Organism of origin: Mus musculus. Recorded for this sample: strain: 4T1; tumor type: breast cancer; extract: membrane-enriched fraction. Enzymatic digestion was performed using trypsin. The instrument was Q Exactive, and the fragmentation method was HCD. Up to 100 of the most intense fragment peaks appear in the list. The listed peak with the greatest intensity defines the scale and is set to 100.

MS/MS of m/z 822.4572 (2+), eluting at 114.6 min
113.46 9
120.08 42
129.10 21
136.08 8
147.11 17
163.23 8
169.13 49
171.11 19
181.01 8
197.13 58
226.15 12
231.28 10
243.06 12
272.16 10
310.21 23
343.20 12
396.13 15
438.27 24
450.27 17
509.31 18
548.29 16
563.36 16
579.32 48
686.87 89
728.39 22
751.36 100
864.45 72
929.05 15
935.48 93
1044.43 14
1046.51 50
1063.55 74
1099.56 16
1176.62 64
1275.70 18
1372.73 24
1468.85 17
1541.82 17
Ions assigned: 120.08 (immonium F); 129.10 (y1-H2O); 147.11 (y1); 169.13 (PV-CO internal); 171.11 (b2); 197.13 (PV internal); 272.16 (b3); 310.21 (PVL internal); 438.27 (PVLQ internal); 450.27 (b5-H2O); 509.31 (PVLQA internal); 563.36 (b6-H2O); 579.32 (y5); 686.87 (y13++); 728.39 (y14-H2O++); 751.36 (y7); 864.45 (y8); 935.48 (y9); 1046.51 (y10-NH3); 1063.55 (y10); 1176.62 (y11); 1275.70 (y12); 1372.73 (y13)
Possible peptides:
1) LGTPVLQALGDGDFIK, probability 0.99
PTMs: none
Precursor error: +4.1 ppm
Bond coverage: 10 of 15
Protein match: Phosphoenolpyruvate carboxykinase [GTP], mitochondrial (Pck2, Q8BH04)
Location: 194-209
Observed mass: 1642.900 Da
Order taken from the database: L1-G2, G10-D11, G12-I15